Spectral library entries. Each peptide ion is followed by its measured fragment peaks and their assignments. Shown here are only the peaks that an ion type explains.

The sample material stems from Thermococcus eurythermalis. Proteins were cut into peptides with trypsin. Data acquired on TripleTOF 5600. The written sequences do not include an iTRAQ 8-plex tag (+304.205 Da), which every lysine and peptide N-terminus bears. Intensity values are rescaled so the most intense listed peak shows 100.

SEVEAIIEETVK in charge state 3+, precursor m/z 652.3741
243.134|16.9 <internal IE>
259.090|18.6 <internal EE>
392.242|15.4 <b1+>
451.316|100.0 <y1+>
521.281|44.9 <b2+>
550.391|22.8 <y2+>
620.354|40.4 <b3+>
749.398|74.0 <b4+>
780.462|18.6 <y4+>
792.436|20.2 <a5+>
820.443|99.4 <b5+>
909.537|15.5 <y5+>
933.519|79.9 <b6+>
How sure: 99%

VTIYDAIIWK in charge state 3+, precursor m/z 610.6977
136.074|57.9 <Y immonium>
159.089|47.3 <W immonium>
279.094|15.8 <internal YD>
305.207|20.0 <intact tag>
376.285|8.4 <a1+>
404.278|100.0 <b1+>
451.313|77.9 <y1+>
487.316|43.3 <b2-H2O+>
505.324|59.9 <b2+>
600.391|22.3 <b3-H2O+>
618.409|52.7 <b3+>
637.388|76.1 <y2+>
750.470|25.6 <y3+>
781.465|13.8 <b4+>
896.495|99.2 <b5+>
967.539|50.7 <b6+>
1080.621|12.9 <b7+>
How sure: 99%

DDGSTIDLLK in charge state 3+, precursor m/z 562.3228
420.245|16.8 <b1+>
451.316|100.0 <y1+>
535.277|20.8 <b2+>
564.409|33.9 <y2+>
592.295|10.7 <b3+>
661.307|33.8 <b4-H2O+>
679.323|15.7 <b4+>
762.354|46.2 <b5-H2O+>
780.362|30.0 <b5+>
792.520|12.5 <y4+>
1008.486|44.8 <b7+>
How sure: 99%